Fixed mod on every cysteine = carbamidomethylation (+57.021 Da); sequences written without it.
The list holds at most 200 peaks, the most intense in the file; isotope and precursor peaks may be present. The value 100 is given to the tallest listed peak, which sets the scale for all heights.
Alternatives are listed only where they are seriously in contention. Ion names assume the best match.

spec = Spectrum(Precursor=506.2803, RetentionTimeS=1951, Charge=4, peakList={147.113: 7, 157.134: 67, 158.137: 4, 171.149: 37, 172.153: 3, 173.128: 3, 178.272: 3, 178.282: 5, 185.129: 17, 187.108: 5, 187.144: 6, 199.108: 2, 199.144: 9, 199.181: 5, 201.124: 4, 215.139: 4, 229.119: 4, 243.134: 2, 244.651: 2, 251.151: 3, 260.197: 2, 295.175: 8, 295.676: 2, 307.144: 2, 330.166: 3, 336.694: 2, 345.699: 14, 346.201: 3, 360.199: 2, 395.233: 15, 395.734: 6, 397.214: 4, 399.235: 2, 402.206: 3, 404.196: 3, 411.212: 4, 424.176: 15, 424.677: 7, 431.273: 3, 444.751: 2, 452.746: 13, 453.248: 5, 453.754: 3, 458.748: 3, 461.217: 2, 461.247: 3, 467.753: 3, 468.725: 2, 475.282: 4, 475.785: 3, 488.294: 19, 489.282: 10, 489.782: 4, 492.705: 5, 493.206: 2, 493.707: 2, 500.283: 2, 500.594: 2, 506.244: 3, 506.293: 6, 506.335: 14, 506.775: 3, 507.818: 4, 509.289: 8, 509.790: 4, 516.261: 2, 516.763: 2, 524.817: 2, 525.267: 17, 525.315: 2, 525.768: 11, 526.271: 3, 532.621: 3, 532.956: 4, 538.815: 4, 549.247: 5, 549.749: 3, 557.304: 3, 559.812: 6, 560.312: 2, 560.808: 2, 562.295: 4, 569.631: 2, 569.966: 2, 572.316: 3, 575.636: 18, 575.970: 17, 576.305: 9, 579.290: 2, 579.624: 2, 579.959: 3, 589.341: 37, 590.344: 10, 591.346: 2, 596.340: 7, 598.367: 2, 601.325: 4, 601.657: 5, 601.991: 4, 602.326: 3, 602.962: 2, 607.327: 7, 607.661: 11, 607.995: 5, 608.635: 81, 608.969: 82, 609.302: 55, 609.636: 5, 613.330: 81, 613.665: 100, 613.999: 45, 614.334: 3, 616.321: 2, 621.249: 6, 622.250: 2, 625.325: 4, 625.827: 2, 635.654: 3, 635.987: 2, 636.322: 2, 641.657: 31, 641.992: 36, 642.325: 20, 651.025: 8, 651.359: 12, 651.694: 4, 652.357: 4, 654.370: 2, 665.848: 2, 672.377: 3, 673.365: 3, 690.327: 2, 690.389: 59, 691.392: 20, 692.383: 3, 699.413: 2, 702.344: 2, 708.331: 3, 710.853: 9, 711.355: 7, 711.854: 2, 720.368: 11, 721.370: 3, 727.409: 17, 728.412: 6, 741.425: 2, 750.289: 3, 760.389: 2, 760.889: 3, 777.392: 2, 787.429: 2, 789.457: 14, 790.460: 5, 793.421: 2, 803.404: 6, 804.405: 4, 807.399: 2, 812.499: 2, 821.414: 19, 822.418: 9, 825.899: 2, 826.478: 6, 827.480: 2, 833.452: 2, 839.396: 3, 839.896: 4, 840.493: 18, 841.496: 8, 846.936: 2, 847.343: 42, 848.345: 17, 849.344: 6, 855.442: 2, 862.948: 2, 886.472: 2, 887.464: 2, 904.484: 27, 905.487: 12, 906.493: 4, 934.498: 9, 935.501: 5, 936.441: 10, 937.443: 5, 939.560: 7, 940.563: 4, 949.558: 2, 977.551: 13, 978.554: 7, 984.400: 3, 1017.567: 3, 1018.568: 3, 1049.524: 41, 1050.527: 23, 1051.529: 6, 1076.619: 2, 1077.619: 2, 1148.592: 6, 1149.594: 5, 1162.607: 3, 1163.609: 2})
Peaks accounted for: y1 (147.11); y3 (431.27); y4 (488.29); y4++ (244.65); y5 (589.34); y5++ (295.18); y6 (690.39); y6++ (345.70); y7 (789.46); y7++ (395.23); y9 (1017.57); y9++ (509.29); y14+++ (532.62); y15++ (862.95); y15+++ (575.64); y16+++ (613.33); y17+++ (651.03); b2 (185.13); b7 (741.43); b8 (904.48); b8++ (452.75); b10++ (559.81); y5-NH3 (572.32); y6-H2O (672.38); y6-NH3 (673.37); y6-H2O++ (336.69); y9-H2O++ (500.28); b8-H2O (886.47); b8-NH3 (887.46); a2 (157.13); internal TLD (330.17); internal LER (399.24); a2 isotope (158.14); y5++ isotope (295.68); y6++ isotope (346.20); y7++ isotope (395.73); b8++ isotope (453.25); b8++ 2nd isotope (453.75); y9++ isotope (509.79); y14+++ isotope (532.96); b10++ isotope (560.31); y15+++ isotope (575.97); y15+++ 2nd isotope (576.31); y5 isotope (590.34); y5 2nd isotope (591.35); y16+++ isotope (613.67); y16+++ 2nd isotope (614.00); y16+++ 3rd isotope (614.33); y17+++ isotope (651.36); y17+++ 2nd isotope (651.69); y6 isotope (691.39); y7 isotope (790.46); b8 isotope (905.49); b8 2nd isotope (906.49); y9 isotope (1018.57)
Candidate peptides:
* ALLERTGYTLDVTTGQRK - almost certain
PTMs: none
Share of listed intensity explained: 41%
Precursor neutral mass: 2021.092 Da
Stretches of unproven order: R5-G7, Q16-R17

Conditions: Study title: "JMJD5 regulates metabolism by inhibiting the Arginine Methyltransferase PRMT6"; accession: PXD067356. The study's record names Homo sapiens and Mus musculus. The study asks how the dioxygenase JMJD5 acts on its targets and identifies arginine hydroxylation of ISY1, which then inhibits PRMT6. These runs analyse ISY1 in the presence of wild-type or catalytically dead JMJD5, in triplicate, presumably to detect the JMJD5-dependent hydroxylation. Experimental condition: genotype: JMJD5 catalytically dead mutant. Protein cleavage by trypsin. Spectra were recorded on Orbitrap Fusion Lumos using HCD fragmentation.